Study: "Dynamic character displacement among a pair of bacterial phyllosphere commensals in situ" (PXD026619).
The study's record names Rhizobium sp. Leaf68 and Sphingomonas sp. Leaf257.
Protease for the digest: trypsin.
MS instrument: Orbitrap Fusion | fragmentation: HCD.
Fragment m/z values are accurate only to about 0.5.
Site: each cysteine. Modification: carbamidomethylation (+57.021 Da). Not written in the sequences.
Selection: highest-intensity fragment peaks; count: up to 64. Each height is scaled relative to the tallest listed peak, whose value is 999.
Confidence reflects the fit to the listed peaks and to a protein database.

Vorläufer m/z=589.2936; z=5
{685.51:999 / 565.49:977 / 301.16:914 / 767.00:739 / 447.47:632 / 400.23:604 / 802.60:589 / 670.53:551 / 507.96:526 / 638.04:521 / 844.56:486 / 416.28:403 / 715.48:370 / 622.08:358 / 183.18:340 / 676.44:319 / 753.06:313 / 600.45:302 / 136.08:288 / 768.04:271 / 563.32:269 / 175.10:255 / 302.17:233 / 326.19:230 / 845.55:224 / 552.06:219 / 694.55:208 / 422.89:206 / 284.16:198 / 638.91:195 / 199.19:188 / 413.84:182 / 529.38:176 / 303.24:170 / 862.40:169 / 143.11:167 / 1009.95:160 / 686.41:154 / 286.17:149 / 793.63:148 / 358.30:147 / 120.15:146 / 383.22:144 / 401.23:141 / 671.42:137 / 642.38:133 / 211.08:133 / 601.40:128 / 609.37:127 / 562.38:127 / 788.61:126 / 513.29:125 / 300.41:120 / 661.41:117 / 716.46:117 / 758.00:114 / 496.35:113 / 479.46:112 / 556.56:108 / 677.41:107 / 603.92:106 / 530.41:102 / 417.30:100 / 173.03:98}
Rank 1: YHVIETEGGHMDYAPLDGIEDAILKR
Assignment confidence: confident
Formula: C130H200N34O42S
Calculated monoisotopic mass: 2941.4280 Da
Error: +1.2 ppm
Explained intensity: 61%
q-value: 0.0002
From protein: Glucokinase (glk, A0A7Y7UQE6)
Residues: 155-180
Order not shown by the fragments: Y1-H2, T6-H10, M11-D12
Labelled peaks:
136.08  Imm-Y
175.10  y1
286.17  y2-NH3
301.16  b2
303.24  y2
358.30  y6^2
400.23  b3
401.23  b3 M+1
416.28  y3
417.30  y3 M+1
422.89  y7^2
479.46  y8^2
507.96  y9^2
513.29  b4
529.38  y4
562.38  b10^2
565.49  y10^2
600.45  y5
601.40  y5 M+1
622.08  y11^2
642.38  b5
670.53  y12^2
685.51  b12^2
715.48  y6
716.46  y6 M+1
758.00  b13-H2O^2
767.00  b13^2
802.60  b14^2
844.56  y7
845.55  y7 M+1